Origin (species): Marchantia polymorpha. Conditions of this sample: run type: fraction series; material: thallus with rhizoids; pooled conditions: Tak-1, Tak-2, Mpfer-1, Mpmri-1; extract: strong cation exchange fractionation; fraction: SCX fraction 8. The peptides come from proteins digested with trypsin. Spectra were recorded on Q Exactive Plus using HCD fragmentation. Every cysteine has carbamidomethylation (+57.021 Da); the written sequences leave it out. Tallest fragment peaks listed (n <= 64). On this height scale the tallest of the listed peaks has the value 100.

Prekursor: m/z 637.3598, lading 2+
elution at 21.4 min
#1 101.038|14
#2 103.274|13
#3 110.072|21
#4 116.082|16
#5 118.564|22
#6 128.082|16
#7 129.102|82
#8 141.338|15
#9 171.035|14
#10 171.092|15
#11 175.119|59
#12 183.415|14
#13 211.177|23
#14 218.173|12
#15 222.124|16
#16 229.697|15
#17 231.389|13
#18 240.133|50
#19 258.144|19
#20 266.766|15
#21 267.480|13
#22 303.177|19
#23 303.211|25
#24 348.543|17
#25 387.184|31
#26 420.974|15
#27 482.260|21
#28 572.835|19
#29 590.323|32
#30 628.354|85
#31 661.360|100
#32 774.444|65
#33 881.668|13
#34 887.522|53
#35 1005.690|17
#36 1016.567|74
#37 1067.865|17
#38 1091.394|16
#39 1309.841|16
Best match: EKELLASAEKR
Match probability: 99%
Modifications: none
Chemical formula: C54H96N16O19
Monoisotopic mass: 1272.7038 Da
Intensity explained: 57%
Backbone bonds with an ion: 8 of 10
Source protein: Uncharacterized protein (AXG93_903s1110, A0A176VZB9)
Location: 798-808
Organism: Marchantia polymorpha
Neutral mass: 1272.705 Da
Order not shown by the fragments: S7-E9
Identified fragments:
175.119 y1
240.133 b2-18
258.144 b2
303.211 y2
387.184 b3
482.260 b4-18
572.835 y10(2+)
590.323 y5
628.354 precursor-18(2+)
661.360 y6
774.444 y7
887.522 y8
1016.567 y9